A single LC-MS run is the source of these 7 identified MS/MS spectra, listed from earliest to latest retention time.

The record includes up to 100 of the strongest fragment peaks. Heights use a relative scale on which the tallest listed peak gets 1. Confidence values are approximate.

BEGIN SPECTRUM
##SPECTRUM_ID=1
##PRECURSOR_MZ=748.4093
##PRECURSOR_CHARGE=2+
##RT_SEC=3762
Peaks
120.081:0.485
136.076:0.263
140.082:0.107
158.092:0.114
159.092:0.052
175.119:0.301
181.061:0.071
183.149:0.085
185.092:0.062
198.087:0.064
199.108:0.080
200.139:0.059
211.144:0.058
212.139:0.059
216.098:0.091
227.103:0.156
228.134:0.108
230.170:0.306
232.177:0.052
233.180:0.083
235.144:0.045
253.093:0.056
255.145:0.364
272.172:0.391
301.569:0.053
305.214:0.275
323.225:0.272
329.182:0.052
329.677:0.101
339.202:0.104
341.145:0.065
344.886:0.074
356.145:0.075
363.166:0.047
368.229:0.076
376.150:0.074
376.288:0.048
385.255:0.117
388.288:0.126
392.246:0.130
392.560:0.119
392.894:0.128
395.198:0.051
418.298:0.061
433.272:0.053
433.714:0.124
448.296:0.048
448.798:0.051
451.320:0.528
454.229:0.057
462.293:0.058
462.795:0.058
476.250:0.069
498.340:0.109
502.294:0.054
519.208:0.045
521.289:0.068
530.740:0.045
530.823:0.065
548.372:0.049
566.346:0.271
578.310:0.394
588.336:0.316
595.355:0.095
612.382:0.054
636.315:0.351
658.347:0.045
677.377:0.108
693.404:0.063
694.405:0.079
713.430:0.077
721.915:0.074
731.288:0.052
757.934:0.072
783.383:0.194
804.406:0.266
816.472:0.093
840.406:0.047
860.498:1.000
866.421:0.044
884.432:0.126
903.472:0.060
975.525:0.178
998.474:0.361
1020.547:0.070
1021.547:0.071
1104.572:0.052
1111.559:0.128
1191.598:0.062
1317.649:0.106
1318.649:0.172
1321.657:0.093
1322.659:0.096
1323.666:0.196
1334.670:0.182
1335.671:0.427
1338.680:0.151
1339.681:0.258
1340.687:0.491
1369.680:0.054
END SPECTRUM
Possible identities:
* [+304.2071]-SEDFTNLLPR - firm
Fragment matches:
860.498: y7
120.081: imm(F)
272.172: y2
255.145: y2-NH3
998.474: b6
636.315: b3
175.119: y1
305.214: whole tag
783.383: b4
975.525: y8
392.246: b1
1111.559: b7
884.432: b5
385.255: y3
158.092: y1-NH3
498.340: y4
595.355: y5-NH3
713.430: y6
368.229: y3-NH3
476.250: int FTNL
521.289: b2
612.382: y5
329.182: int TNL
1104.572: y9
363.166: int FTN
866.421: b5-H2O

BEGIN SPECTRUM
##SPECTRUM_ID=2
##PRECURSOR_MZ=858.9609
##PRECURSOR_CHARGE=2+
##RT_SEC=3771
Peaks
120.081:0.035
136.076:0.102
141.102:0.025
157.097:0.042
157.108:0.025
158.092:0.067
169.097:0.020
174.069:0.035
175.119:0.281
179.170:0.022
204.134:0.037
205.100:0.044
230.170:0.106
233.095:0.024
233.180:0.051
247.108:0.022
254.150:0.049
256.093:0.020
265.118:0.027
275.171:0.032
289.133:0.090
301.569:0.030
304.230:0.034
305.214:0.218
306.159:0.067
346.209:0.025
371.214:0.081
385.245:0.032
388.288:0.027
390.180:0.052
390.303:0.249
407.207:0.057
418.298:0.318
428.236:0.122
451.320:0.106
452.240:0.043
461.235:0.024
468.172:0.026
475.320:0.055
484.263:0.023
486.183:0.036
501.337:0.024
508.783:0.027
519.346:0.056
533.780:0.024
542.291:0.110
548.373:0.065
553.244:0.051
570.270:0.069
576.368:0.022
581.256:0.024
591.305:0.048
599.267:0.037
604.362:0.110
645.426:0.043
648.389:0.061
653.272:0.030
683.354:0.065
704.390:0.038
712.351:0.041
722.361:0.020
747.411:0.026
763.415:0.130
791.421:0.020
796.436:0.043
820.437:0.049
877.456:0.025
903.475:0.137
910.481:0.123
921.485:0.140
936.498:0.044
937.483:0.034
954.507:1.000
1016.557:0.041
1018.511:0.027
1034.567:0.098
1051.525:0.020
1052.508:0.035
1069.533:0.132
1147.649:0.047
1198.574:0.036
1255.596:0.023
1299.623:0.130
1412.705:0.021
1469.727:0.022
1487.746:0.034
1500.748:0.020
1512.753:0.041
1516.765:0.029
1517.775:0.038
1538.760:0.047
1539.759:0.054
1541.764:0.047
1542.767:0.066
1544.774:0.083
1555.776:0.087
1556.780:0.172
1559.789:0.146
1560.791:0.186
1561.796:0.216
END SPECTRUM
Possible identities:
* [+304.2071]-ITEDGTLLYTMR - firm
Fragment matches:
954.507: y8
418.298: b1
175.119: y1
390.303: a1
305.214: whole tag
921.485: b6
903.475: b6-H2O
1069.533: y9
763.415: b4
1299.623: y11
136.076: imm(Y)
1034.567: b7
289.133: y2-NH3
570.270: y4
306.159: y2
158.092: y1-NH3
683.354: y5
648.389: b3
407.207: y3
519.346: b2
390.180: y3-NH3
553.244: y4-NH3
820.437: b5
1147.649: b8
205.100: int TM-CO
936.498: y8-H2O
796.436: y6
1016.557: b7-H2O
1198.574: y10
1052.508: y9-NH3
937.483: y8-NH3
385.245: int GTLL
265.118: int YT
157.108: y1-H2O
233.095: int TM
501.337: b2-H2O
247.108: int YT-H2O
1051.525: y9-H2O

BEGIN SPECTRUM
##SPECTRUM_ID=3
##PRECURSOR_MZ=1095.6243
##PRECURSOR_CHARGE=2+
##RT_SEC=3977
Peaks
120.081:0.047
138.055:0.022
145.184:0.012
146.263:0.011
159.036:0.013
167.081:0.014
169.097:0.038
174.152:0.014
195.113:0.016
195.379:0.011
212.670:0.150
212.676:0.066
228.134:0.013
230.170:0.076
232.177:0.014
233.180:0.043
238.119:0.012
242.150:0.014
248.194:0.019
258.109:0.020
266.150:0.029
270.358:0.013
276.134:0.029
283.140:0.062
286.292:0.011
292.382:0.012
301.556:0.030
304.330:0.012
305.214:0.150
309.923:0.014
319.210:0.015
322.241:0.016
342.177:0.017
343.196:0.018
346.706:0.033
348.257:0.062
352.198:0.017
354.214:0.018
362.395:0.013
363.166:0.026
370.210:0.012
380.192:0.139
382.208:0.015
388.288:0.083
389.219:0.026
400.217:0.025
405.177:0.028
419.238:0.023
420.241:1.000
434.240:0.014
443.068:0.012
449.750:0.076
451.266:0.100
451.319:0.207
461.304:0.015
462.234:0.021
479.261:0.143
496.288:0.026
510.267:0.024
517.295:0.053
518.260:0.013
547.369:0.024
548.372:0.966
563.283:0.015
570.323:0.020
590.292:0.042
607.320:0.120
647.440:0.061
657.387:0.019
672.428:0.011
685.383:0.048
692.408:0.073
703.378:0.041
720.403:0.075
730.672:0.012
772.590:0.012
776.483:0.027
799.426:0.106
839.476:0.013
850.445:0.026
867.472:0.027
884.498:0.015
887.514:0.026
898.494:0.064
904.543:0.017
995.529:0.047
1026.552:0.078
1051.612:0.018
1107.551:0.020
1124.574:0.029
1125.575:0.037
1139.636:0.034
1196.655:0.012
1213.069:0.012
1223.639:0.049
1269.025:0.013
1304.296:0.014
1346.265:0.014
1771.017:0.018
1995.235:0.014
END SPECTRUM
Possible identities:
* [+304.2071]-DPPANVQLFQEVPK[+304.2071] - firm
Fragment matches:
420.241: b1
548.372: y2
451.319: y1
305.214: whole tag
479.261: int PPANV
380.192: int PPAN
607.320: int PPANVQ
799.426: b5
1026.552: b7
898.494: b6
283.140: int PAN
647.440: y3
517.295: b2
685.383: b4
120.081: imm(F)
169.097: int PA
1139.636: b8
276.134: int FQ
266.150: int PPA
405.177: int FQE
776.483: y4
887.514: y5-NH3
389.219: int QLF
510.267: int PANVQ
258.109: int QE
657.387: a4
1051.612: y6
1771.017: y13
904.543: y5
342.177: int NVQ
195.113: int PP
382.208: int PANV
242.150: int QL
518.260: int LFQE
228.134: int VQ

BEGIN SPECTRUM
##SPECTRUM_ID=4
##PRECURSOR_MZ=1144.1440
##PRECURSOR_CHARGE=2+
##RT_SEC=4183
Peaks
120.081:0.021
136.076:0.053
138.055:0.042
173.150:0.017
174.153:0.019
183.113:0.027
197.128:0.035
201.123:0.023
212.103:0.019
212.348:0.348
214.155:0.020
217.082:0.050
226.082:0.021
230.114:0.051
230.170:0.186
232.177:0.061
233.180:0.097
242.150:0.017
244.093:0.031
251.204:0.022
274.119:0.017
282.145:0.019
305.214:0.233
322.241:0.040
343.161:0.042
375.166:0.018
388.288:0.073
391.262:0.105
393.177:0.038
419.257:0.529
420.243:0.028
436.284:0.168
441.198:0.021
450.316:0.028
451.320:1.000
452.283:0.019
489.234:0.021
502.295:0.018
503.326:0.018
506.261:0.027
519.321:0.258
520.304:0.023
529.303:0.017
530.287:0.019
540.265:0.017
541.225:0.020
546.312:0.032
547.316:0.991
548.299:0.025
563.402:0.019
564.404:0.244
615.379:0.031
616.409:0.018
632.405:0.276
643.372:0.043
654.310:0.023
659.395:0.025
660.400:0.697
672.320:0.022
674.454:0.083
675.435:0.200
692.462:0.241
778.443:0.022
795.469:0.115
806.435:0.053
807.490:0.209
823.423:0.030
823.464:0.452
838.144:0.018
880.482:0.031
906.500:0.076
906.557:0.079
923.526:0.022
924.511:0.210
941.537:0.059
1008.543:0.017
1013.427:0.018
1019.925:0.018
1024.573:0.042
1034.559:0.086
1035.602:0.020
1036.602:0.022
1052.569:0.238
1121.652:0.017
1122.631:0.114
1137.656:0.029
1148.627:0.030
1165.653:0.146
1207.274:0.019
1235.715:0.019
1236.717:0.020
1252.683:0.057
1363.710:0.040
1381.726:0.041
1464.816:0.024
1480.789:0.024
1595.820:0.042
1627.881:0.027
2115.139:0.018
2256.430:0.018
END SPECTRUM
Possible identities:
* [+304.2071]-NQIYTQLSEVDQIK[+304.2071] - firm
Fragment matches:
451.320: y1
547.316: b2
660.400: b3
419.257: b1
823.464: b4
632.405: a3
519.321: a2
564.404: y2
692.462: y3
1052.569: b6
305.214: whole tag
924.511: b5
807.490: y4
675.435: y3-NH3
1165.653: b7
795.469: a4
1122.631: y7
391.262: a1
1034.559: b6-H2O
674.454: y3-H2O
906.557: y5
906.500: b5-H2O
1252.683: b8
806.435: b4-NH3
136.076: imm(Y)
230.114: int TQ
217.082: int SE
643.372: b3-NH3
1024.573: a6
1595.820: b11
343.161: int VDQ
1381.726: b9
1363.710: b9-H2O
393.177: int YTQ
244.093: int DQ
1148.627: b7-NH3
1137.656: a7
506.261: int QIYT
1627.881: y11
183.113: int LS-H2O
1464.816: y10
1480.789: b10
201.123: int LS
1036.602: y6 isotope
1236.717: y8 isotope
214.155: int QI-CO
1035.602: y6
1235.715: y8
212.103: int TQ-H2O
530.287: b2-NH3
375.166: int YTQ-H2O
529.303: b2-H2O
242.150: int QI

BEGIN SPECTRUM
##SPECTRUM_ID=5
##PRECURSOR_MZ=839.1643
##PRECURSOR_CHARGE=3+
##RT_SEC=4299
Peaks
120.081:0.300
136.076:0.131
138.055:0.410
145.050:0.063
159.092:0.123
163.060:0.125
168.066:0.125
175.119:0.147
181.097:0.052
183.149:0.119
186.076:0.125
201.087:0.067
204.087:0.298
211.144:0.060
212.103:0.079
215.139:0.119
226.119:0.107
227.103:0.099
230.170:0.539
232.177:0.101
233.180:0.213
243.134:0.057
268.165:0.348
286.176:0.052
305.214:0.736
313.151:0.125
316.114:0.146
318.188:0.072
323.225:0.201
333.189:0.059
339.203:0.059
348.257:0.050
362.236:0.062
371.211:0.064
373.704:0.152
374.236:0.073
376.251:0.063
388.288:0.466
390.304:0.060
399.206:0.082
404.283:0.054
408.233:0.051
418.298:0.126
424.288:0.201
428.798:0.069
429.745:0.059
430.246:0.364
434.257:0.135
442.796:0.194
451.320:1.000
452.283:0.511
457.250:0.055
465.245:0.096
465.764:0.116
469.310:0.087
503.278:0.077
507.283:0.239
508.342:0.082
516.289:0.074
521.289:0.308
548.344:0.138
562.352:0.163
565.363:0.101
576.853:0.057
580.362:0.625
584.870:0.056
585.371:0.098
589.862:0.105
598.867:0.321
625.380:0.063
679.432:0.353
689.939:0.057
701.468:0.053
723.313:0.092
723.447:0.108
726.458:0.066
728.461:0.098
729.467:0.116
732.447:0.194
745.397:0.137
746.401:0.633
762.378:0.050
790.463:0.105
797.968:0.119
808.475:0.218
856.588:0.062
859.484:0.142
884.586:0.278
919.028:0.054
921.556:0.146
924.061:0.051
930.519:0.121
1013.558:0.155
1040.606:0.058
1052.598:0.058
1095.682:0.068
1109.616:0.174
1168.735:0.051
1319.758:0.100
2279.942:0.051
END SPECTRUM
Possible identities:
* [+304.2071]-FK[+304.2071]PNTPIGMLEVEK[+304.2071] - firm
Fragment matches:
451.320: y1
305.214: whole tag
580.362: y2
452.283: b1
679.432: y3
268.165: int PIG
598.867: b5 2+
120.081: imm(F)
884.586: b2
808.475: y4
424.288: a1
442.796: b2 2+
732.447: b8 2+
1109.616: y7
562.352: y2-H2O
921.556: y5
548.344: b4 2+
313.151: int PNT
797.968: b9 2+
723.447: b8-H2O 2+
589.862: b5-H2O 2+
790.463: y4-H2O
1319.758: y9
399.206: int PIGM
1095.682: b4
856.588: a2
1052.598: y6
919.028: b11 2+

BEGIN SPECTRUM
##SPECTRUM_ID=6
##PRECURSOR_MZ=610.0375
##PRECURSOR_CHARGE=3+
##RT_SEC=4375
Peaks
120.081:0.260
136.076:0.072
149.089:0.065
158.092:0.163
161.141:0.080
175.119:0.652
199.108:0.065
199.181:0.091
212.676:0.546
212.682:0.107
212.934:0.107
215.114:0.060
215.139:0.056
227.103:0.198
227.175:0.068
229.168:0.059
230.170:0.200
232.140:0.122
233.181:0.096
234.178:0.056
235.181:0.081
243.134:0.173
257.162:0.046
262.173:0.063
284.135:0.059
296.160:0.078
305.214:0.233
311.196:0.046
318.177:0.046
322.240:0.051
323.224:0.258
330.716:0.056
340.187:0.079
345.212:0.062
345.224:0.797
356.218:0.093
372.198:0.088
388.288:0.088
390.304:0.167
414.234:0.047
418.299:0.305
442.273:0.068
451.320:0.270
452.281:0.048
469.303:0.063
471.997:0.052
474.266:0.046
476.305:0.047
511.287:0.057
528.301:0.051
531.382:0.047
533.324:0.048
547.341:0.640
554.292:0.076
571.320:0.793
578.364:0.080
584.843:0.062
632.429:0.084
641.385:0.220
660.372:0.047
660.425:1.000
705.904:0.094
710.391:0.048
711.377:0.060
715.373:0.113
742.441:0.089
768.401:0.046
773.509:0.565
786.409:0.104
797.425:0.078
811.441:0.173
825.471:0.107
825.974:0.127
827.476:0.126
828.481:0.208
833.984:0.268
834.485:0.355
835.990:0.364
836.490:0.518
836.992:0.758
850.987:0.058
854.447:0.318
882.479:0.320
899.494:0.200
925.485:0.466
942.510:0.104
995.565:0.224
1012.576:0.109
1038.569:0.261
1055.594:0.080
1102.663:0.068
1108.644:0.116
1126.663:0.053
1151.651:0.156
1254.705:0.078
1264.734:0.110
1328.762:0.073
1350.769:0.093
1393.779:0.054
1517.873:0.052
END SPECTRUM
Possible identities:
* [+304.2071]-LELLLAGSRPELGR - firm
Fragment matches:
660.425: b3
345.224: y3
571.320: y5
175.119: y1
547.341: b2
773.509: b4
925.485: y9-NH3
854.447: y8-NH3
418.299: b1
1038.569: y10-NH3
305.214: whole tag
641.385: y12 2+
227.103: int PE
243.134: int EL
390.304: a1
158.092: y1-NH3
1151.651: y11-NH3
232.140: y2
1264.734: y12-NH3
942.510: y9
705.904: y13 2+
356.218: int ELL
199.181: int LL-CO
742.441: b11 2+
372.198: int AGSR
632.429: a3
1055.594: y10
340.187: int PEL
797.425: y7-NH3
554.292: y5-NH3
227.175: int LL
199.108: int PE-CO
469.303: int ELLL
584.843: y11 2+
215.114: y2-NH3
215.139: int EL-CO
1393.779: y13-NH3
528.301: y10 2+
710.391: y6-NH3
474.266: y4

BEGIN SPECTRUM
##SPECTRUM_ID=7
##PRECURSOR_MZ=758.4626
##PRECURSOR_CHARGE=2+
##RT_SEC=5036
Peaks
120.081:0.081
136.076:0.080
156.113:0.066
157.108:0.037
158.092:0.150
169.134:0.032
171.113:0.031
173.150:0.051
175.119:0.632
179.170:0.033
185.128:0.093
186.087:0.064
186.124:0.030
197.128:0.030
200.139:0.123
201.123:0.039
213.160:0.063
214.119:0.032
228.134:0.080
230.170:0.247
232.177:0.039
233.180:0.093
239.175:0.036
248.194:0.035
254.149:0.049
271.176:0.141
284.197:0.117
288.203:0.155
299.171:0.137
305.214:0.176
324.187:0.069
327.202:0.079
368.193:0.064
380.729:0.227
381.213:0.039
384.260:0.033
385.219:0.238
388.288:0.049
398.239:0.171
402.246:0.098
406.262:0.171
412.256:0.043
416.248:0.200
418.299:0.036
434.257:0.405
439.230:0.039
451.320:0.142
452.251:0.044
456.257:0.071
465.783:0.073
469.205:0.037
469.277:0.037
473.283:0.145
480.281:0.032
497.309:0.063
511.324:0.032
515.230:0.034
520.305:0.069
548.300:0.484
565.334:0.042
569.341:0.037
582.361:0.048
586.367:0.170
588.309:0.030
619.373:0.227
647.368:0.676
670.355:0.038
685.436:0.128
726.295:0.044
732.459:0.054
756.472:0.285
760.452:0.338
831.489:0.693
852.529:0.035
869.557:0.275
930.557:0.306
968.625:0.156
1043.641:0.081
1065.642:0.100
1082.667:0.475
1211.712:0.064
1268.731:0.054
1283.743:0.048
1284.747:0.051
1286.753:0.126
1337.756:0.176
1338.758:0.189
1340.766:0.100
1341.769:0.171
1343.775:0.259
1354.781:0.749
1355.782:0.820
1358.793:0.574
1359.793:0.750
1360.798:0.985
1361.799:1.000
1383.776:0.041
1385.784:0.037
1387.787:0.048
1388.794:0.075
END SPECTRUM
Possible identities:
* [+304.2071]-ENVLAVLANIR - firm
Fragment matches:
831.489: b5
647.368: b3
175.119: y1
548.300: b2
1082.667: y10
434.257: b1
760.452: b4
930.557: b6
756.472: y7
869.557: y8
385.219: y3-NH3
619.373: a3
305.214: whole tag
398.239: int NVLA
406.262: a1
586.367: y5
968.625: y9
288.203: y2
158.092: y1-NH3
473.283: y4
271.176: y2-NH3
299.171: int LAN
685.436: y6
200.139: int NI-CO
284.197: int VLA
1065.642: y10-NH3
402.246: y3
185.128: int LA
1043.641: b7
228.134: int NI
327.202: int NVL
456.257: y4-NH3
520.305: a2
186.087: int AN
213.160: int VL
732.459: a4
412.256: int LANI
569.341: y5-NH3
157.108: y1-H2O
852.529: y8-NH3
214.119: int NV
171.113: int AV
186.124: int NV-CO

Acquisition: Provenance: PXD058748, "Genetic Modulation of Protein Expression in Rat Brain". Derived from Rattus norvegicus. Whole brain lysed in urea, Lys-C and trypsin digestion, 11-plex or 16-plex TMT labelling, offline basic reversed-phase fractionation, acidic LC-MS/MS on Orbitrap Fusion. Recorded for this sample: material: whole brain. The proteins had been digested by trypsin. The measurements used Orbitrap Fusion as the mass spectrometer and HCD for fragmentation.